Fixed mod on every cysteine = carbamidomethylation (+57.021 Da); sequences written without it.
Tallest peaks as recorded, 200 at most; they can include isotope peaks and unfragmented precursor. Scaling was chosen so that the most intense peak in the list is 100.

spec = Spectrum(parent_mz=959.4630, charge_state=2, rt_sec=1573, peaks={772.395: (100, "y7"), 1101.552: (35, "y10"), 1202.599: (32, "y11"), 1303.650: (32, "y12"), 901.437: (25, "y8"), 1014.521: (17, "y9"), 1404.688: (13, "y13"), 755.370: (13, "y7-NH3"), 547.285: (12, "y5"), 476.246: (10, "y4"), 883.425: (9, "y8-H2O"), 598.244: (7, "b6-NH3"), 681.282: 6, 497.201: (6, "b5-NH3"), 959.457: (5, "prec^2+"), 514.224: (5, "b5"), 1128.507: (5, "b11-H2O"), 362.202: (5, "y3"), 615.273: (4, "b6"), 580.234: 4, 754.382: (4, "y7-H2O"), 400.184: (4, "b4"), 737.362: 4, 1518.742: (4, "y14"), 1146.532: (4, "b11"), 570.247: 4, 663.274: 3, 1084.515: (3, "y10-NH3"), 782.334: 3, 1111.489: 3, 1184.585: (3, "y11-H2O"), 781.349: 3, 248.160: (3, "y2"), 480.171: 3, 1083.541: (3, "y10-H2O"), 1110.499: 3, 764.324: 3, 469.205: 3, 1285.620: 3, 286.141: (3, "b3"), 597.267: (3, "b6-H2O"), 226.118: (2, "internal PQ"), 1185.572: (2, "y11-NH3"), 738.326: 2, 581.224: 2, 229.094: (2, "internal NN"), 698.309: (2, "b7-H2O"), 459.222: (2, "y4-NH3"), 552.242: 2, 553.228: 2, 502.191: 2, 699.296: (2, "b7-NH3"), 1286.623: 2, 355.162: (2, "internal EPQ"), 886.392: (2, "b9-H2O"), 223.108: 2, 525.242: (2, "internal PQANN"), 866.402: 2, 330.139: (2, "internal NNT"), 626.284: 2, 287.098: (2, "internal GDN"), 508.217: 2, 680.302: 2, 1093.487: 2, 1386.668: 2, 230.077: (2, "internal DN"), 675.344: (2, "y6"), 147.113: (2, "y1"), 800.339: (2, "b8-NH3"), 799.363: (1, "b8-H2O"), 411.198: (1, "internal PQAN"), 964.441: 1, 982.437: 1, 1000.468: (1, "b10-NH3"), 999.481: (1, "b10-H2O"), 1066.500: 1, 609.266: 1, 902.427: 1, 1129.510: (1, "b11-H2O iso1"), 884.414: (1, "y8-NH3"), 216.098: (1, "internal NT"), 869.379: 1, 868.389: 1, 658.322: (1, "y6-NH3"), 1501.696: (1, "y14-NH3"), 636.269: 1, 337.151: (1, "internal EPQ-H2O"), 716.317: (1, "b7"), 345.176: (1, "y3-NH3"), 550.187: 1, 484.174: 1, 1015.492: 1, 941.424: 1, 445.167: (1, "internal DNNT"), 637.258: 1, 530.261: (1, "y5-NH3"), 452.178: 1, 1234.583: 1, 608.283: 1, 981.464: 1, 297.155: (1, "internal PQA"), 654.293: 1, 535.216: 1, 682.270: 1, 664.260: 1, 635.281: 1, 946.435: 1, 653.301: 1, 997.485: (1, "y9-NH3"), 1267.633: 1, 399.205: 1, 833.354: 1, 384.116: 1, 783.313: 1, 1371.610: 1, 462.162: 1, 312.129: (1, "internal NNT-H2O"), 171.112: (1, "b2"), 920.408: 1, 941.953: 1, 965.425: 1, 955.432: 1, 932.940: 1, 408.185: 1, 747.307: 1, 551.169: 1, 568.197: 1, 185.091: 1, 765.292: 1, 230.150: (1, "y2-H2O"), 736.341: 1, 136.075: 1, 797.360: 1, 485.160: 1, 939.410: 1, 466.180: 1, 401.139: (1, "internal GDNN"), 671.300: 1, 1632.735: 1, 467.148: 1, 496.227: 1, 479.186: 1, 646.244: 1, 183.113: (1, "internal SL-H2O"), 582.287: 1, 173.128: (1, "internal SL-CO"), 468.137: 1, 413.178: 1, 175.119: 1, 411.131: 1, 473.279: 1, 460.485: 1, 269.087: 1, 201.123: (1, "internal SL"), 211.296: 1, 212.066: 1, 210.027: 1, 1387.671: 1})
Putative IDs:
1. LGDNNTTTSLEPQANNTK - confident, 99%
Modified residues: none
Intensity explained: 78%
Bonds covered: 16 of 17
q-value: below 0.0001
Residues the ladder does not order: L1-G2

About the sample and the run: The origin of the sample is Sordaria macrospora. Conditions of this sample: strain: R19027 (wild type); genotype: wild type; genome: PRJNA391581; material: mycelium; time: 7 days; medium: BMM liquid medium; method: trypsin digestion, pH 8. Proteins were digested with trypsin.